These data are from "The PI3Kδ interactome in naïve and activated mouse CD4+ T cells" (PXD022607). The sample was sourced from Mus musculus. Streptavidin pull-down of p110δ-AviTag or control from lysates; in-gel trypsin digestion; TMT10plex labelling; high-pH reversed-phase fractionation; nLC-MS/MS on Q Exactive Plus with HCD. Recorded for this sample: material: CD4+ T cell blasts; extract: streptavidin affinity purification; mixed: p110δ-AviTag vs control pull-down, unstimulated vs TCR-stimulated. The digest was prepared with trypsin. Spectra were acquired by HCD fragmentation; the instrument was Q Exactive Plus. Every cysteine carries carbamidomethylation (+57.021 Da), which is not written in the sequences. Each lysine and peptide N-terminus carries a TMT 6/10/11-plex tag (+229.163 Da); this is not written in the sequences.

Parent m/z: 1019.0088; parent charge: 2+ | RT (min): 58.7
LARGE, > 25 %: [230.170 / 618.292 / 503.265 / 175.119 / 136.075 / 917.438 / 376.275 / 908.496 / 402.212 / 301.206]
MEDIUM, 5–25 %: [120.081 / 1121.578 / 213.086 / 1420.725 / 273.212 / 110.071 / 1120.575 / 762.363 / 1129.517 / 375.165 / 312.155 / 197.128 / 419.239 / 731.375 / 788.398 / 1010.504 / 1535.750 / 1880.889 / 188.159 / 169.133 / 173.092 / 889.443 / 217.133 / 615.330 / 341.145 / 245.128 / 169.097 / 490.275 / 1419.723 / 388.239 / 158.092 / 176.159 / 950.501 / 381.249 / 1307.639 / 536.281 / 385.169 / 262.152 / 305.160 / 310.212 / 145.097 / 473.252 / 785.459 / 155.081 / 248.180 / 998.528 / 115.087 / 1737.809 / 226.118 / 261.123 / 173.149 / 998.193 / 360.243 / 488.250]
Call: ASDDLGEPDVFATAPFR [high]
Mods: only the fixed ones
Precursor error: -1.1 ppm
Intensity explained: 63%
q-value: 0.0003
Precursor neutral mass: 2036.003 Da
Peak labels: F immonium = 120.081 | int(AT-CO) = 145.097 | int(AT-H2O) = 155.081 | y1-NH3 = 158.092 | int(AP) = 169.097 | int(AT) = 173.092 | y1 = 175.119 | int(PD) = 213.086 | int(PF-CO) = 217.133 | tag ion = 230.170 | int(PF) = 245.128 | a1 = 273.212 | b1 = 301.206 | y2-NH3 = 305.160 | int(PDV) = 312.155 | a2 = 360.243 | b2 = 388.239 | y3-NH3 = 402.212 | y3 = 419.239 | y4-NH3 = 473.252 | y4 = 490.275 | b3 = 503.265 | b4 = 618.292 | b5 = 731.375 | b6 = 788.398 | a7 = 889.443 | y8 = 908.496 | b7 = 917.438 | y10 = 1120.575 | b9 = 1129.517 | y13 = 1419.723